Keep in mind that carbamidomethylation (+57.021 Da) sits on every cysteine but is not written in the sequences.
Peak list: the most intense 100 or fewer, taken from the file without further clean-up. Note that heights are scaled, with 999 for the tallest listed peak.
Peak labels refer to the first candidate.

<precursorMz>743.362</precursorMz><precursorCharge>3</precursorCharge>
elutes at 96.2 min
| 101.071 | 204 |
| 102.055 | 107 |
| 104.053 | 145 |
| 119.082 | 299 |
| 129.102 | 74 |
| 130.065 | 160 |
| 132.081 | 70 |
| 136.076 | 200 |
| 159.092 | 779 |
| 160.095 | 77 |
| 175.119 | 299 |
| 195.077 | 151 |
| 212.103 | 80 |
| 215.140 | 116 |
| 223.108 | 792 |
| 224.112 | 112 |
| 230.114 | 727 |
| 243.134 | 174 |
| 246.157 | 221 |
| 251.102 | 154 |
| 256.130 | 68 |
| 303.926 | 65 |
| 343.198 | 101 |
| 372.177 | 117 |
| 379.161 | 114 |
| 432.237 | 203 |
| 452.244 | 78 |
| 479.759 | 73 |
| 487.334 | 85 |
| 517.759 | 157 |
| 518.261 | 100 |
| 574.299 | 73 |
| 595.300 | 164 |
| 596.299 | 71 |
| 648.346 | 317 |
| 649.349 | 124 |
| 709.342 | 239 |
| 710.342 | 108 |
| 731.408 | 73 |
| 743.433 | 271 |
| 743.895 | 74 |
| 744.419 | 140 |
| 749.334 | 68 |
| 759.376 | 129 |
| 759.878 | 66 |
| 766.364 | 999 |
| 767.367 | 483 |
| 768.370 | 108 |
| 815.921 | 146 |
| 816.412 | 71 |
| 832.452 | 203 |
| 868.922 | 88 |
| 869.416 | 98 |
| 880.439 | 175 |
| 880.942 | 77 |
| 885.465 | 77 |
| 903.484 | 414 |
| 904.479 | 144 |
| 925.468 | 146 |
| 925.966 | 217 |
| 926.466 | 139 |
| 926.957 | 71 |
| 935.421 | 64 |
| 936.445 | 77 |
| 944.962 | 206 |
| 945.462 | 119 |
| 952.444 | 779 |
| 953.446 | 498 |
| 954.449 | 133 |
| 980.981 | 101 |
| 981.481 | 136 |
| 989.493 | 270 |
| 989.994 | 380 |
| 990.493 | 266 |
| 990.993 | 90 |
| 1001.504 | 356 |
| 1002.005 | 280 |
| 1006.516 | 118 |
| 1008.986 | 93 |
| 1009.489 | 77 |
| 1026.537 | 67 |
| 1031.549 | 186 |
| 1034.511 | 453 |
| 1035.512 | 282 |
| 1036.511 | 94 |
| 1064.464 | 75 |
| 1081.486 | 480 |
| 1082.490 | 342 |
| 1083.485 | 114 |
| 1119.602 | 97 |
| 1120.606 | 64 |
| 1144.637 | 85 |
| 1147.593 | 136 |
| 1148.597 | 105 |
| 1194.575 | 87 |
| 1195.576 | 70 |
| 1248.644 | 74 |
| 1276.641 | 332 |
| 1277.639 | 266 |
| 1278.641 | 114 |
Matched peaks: 175.12 = y1+; 246.16 = y2+; 432.24 = y3+; 595.30 = y4+; 709.34 = y5+; 766.36 = y6+; 952.44 = y7+; 1081.49 = y8+; 1194.58 = y9+; 868.92 = y14++; 925.47 = y15++; 989.49 = y16++; 251.10 = b2+; 379.16 = b3+; 648.35 = b5+; 452.24 = b8++; 1034.51 = b9+; 517.76 = b9++; 1147.59 = b10+; 574.30 = b10++; 1276.64 = b11+; 749.33 = y6-NH3+; 935.42 = y7-NH3+; 1064.46 = y8-NH3+; 980.98 = y16-NH3++; 885.47 = b8-H2O+; 223.11 = a2+; 1006.52 = a9+; 1119.60 = a10+; 1248.64 = a11+; 215.14 = internal IE-CO; 243.13 = internal IE; 256.13 = internal PGT; 101.07 = immonium Q; 102.06 = immonium E; 104.05 = immonium M; 136.08 = immonium Y; 159.09 = immonium W; 160.10 = immonium W M+1; 224.11 = a2+ M+1; 518.26 = b9++ M+1; 596.30 = y4+ M+1; 649.35 = b5+ M+1; 710.34 = y5+ M+1; 767.37 = y6+ M+1; 768.37 = y6+ M+2; 869.42 = y14++ M+1; 925.97 = y15++ M+1; 926.47 = y15++ M+2; 953.45 = y7+ M+1; 954.45 = y7+ M+2; 981.48 = y16-NH3++ M+1; 989.99 = y16++ M+1; 990.49 = y16++ M+2; 990.99 = y16++ M+3; 1035.51 = b9+ M+1; 1036.51 = b9+ M+2; 1082.49 = y8+ M+1; 1083.49 = y8+ M+2; 1120.61 = a10+ M+1; 1148.60 = b10+ M+1; 1195.58 = y9+ M+1; 1277.64 = b11+ M+1; 1278.64 = b11+ M+2
Candidate: SYQLRPGTMIEWGNYWAR, 99%
Mods: none
Monoisotopic mass: 2227.0633 Da
Bonds covered: 14 of 17
Protein's organism: Mus musculus
Neutral mass: 2227.064 Da

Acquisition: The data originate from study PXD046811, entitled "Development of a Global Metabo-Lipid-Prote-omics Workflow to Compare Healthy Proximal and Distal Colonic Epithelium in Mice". Sample species: Mus musculus. The sample: genotype: wild type; health: healthy. Digestion enzyme: trypsin. Fragment spectra were generated by HCD and measured on Q Exactive HF-X.